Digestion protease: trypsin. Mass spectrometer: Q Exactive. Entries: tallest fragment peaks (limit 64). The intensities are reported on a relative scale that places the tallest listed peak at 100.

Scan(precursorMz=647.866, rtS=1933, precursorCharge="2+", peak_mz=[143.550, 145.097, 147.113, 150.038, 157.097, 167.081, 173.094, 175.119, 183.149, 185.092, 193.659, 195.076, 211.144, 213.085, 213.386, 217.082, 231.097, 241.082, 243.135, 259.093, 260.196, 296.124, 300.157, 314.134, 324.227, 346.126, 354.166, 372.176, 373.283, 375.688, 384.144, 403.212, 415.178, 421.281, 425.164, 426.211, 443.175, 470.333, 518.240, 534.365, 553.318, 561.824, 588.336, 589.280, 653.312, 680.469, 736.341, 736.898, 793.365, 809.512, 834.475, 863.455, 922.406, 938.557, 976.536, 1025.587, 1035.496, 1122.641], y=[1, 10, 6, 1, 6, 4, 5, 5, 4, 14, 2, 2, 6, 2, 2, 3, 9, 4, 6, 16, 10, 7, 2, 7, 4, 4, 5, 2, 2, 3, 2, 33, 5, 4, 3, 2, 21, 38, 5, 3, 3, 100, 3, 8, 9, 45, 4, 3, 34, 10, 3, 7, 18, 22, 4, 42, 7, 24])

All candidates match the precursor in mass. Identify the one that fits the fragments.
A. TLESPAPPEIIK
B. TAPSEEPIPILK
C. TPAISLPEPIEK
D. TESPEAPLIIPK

B
How many b and y ions match? 3 for A, 11 for B, 2 for C and 5 for D.

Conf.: 99%
Peak assignments: 147.113 [y1], 260.196 [y2], 373.283 [y3], 470.333 [y4], 680.469 [y6], 809.512 [y7], 938.557 [y8], 1025.587 [y9], 1122.641 [y10], 561.824 [y10^2+], 173.094 [b2], 588.336 [y11-H2O^2+], 145.097 [a2], 157.097 [internal PS-CO], 167.081 [internal PS-H2O], 183.149 [internal PI-CO], 185.092 [internal PS], 211.144 [internal PI], 217.082 [internal SE], 231.097 [internal EE-CO], 241.082 [internal EE-H2O], 259.093 [internal EE], 296.124 [internal PSE-H2O], 314.134 [internal PSE], 324.227 [internal IPI], 346.126 [internal SEE], 421.281 [internal PIPI], 443.175 [internal PSEE], 534.365 [internal PIPIL], 653.312 [internal PSEEPI]